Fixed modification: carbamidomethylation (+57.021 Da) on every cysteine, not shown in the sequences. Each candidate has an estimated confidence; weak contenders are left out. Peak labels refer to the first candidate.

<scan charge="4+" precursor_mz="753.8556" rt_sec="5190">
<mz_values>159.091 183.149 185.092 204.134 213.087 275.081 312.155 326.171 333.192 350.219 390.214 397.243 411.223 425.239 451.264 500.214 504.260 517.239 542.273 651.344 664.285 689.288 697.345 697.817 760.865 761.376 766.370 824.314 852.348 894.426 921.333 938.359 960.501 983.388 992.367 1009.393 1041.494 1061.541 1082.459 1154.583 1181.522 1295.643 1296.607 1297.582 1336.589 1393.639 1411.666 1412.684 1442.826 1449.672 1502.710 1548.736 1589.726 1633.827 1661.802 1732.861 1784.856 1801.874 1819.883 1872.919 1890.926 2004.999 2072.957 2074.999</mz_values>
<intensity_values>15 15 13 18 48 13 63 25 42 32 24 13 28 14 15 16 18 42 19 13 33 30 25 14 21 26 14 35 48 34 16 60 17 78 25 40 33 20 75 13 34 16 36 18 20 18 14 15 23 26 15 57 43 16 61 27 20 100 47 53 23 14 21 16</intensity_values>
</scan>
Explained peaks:
159.091,imm. W
204.134,y2
275.081,int. NC
326.171,b6²⁺
350.219,b3
390.214,y3
451.264,b4
504.260,y4
651.344,b6
664.285,y5
697.345,b12-H2O²⁺
766.370,b13-NH3²⁺
824.314,y6
894.426,b8
921.333,y7-NH3
938.359,y7
992.367,y8-NH3
1009.393,y8
1041.494,b9
1154.583,b10
1181.522,y20²⁺
1411.666,b12
1548.736,b13
1633.827,a14
1661.802,b14
1732.861,b15
1801.874,b16-H2O
1819.883,b16
1872.919,b17-H2O
1890.926,b17
Best hit: LVHTAENEFLQEHLASAIANCCNWGK (prob. 99%)
Modified residues: only the fixed ones; Precursor error: -2.8 ppm; Share of listed intensity explained: 50%; Cleavages seen: 19 of 25; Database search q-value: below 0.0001; Protein: Armadillo repeat-containing domain-containing protein (g.29962, A0A1B6G3K0); Residues: 369-394; Measured neutral mass: 3011.393 Da

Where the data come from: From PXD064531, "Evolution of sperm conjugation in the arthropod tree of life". The sample: organism: Cuerna striata; material: spermatostyles (pooled from several males); extract: SDS-PAGE gel slice, in-gel tryptic digest; fraction: gel slice 3. The protease used was trypsin. MS instrument: Orbitrap Fusion Lumos.